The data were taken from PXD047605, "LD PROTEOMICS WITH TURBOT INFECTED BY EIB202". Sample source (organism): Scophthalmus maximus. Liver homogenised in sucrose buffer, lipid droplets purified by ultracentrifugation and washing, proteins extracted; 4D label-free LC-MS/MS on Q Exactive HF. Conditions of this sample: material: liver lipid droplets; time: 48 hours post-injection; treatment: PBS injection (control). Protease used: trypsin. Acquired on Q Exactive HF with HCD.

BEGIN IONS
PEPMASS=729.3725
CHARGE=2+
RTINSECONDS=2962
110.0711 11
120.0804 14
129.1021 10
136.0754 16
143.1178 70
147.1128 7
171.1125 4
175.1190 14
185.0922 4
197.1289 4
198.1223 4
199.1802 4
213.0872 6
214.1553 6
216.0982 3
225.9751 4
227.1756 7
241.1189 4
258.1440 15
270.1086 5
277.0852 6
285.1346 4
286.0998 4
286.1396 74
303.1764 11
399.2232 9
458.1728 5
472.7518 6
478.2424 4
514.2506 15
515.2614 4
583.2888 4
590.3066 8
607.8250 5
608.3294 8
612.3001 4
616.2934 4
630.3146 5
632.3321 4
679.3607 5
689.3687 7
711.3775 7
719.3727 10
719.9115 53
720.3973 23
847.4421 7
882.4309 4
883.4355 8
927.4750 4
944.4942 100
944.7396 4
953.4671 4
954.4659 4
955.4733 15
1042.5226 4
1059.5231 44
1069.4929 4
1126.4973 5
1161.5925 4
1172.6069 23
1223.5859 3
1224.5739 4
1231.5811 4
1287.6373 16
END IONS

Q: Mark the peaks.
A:
143.1178	a1
171.1125	b1
175.1190	y1
185.0922	internal-PS
213.0872	internal-DP
258.1440	a2
286.1396	b2
303.1764	y2
399.2232	b3
472.7518	y8++
514.2506	b4
515.2614	internal-VTWQ
590.3066	y4
689.3687	y5
847.4421	y7
927.4750	y8-NH3
944.4942	y8
1059.5231	y9
1172.6069	y10
1287.6373	y11

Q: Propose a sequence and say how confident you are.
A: [Carbamidomethyl]-LDIDPSAVTWQR [0.85]